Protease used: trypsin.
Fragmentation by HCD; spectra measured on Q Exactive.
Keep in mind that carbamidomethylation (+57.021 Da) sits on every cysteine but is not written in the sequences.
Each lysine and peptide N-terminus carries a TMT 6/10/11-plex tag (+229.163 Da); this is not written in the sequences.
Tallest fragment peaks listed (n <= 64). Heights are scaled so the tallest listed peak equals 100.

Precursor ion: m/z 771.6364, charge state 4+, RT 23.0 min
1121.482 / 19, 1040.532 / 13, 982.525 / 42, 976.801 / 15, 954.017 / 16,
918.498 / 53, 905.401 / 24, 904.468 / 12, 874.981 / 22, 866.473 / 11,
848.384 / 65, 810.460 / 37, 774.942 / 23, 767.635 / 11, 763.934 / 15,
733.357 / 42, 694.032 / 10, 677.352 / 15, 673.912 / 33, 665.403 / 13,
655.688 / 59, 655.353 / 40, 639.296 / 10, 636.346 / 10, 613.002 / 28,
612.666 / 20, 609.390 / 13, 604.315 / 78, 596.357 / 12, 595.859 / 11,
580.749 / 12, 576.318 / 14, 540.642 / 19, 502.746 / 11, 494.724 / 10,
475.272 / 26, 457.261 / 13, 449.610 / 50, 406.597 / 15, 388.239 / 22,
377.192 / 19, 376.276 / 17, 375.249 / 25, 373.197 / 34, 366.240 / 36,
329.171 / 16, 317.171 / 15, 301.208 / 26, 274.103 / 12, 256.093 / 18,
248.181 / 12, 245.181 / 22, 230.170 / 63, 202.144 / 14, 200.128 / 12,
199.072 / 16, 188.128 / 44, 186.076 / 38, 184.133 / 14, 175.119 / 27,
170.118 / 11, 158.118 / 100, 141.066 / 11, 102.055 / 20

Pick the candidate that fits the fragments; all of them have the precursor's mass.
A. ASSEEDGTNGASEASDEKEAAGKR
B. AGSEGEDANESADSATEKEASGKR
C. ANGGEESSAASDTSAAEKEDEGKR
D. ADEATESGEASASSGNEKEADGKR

The answer is ASSEEDGTNGASEASDEKEAAGKR, option A.

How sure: 99%
Identified fragments:
ion	m/z
imm(E)	102.055
y1	175.119
cleaved tag	230.170
int. DGT-H2O	256.093
int. DGT	274.103
b1	301.208
y5++	366.240
b2	388.239
y7+++	406.597
y8+++	449.610
b3-H2O	457.261
b3	475.272
y11+++	540.642
a4	576.318
b4	604.315
y7++	609.390
y13+++	612.666
y13+++ isotope	613.002
y14+++	636.346
y15+++	655.353
y15+++ isotope	655.688
y8-NH3++	665.403
y8++	673.912
b5	733.357
y10++	774.942
y11++	810.460
b6	848.384
y12-NH3++	866.473
y12++	874.981
b7	905.401
y13++	918.498
y14++	954.017
y15++	982.525